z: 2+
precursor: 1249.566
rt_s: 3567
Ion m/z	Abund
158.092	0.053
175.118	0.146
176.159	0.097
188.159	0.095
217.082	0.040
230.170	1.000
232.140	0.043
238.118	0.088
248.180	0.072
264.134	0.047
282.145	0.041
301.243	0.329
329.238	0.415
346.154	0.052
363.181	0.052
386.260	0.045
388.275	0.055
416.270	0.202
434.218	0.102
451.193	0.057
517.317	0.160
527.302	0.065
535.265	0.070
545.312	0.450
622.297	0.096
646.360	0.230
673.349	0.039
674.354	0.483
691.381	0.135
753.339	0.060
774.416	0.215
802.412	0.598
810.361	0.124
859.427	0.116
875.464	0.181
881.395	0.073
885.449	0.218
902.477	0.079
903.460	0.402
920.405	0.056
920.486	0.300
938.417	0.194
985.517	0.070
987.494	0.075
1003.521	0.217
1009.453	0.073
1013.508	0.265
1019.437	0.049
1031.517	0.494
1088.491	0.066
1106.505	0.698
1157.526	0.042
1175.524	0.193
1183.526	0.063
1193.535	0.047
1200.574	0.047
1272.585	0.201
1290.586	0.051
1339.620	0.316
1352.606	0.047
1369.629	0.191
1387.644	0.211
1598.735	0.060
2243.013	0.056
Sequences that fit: {"[TMT6plex]-VSEEQTQPPS[Phospho]PAGAGMSTAMGR": 0.99}
Theoretical neutral mass: 2497.1181 Da | Intensity explained: 79% | Bond coverage: 19 of 21 | Protein's organism: Homo sapiens | Neutral mass: 2497.117 Da | Order taken from the database: P8-S10
Matched peaks:
158.09,y1-NH3
175.12,y1
217.08,internal SE
230.17,cleaved tag
232.14,y2
301.24,a1
329.24,b1
346.15,y3-NH3
363.18,y3
388.28,a2
416.27,b2
434.22,y4
517.32,a3
527.30,b3-H2O
535.27,y5
545.31,b3
622.30,y6
646.36,a4
674.35,b4
753.34,y7
774.42,a5
802.41,b5
810.36,y8
875.46,a6
881.40,y9
885.45,b6-H2O
903.46,b6
920.41,y10-H2O
938.42,y10
1003.52,a7
1009.45,y11
1013.51,b7-H2O
1031.52,b7
1088.49,y12-H2O
1106.51,y12
1175.52,y13-H3PO4
1200.57,prec-H3PO4++
1272.59,y14-H3PO4
1369.63,y15-H3PO4
1598.74,y17-H3PO4

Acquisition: The sample is from Homo sapiens. Enzyme used for proteolysis: trypsin. Analysis was carried out on Q Exactive.